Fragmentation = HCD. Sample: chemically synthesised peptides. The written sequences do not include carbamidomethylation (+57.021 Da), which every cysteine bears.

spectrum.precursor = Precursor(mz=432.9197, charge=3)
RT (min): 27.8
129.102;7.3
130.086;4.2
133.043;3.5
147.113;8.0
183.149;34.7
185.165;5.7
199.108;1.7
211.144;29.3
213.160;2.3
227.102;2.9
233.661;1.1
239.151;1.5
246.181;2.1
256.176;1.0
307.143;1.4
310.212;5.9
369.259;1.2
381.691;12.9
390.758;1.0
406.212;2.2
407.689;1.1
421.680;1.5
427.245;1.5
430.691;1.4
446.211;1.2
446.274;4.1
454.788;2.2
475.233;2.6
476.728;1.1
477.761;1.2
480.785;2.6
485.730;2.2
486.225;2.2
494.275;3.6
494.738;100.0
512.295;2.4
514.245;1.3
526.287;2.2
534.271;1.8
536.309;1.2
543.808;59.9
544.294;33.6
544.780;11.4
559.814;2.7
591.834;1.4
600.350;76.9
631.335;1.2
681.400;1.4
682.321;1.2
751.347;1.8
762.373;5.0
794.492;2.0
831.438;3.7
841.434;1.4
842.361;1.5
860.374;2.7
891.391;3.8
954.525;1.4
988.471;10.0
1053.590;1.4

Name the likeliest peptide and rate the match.
PLVRPSLQCVK
Assignment confidence: high, 99%
Runners-up: none in contention

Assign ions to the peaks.
y1 (147.113) | y2 (246.181) | y3 (406.212) | y4 (534.271) | y7 (831.438) | y8++ (494.275) | y9++ (543.808) | y10++ (600.350) | b2 (211.144) | b3 (310.212) | b4++ (233.661) | b8++ (446.274) | b9++ (526.287) | y1-H2O (129.102) | y1-NH3 (130.086) | y10-NH3++ (591.834) | a2 (183.149) | precursor-NH3+++ (427.245) | internal-LV-CO (185.165) | internal-LV (213.160) | internal-VR (256.176) | internal-LVR (369.259) | immonium C(cam) (133.043)
Probably mixed in: PLVPEMRPACK, charge 3, m/z 433.23; its peaks: y2 (307.143) | y4 (475.233) | b5 (536.309) | y5 (631.335) | y6 (762.373) | y8 (988.471)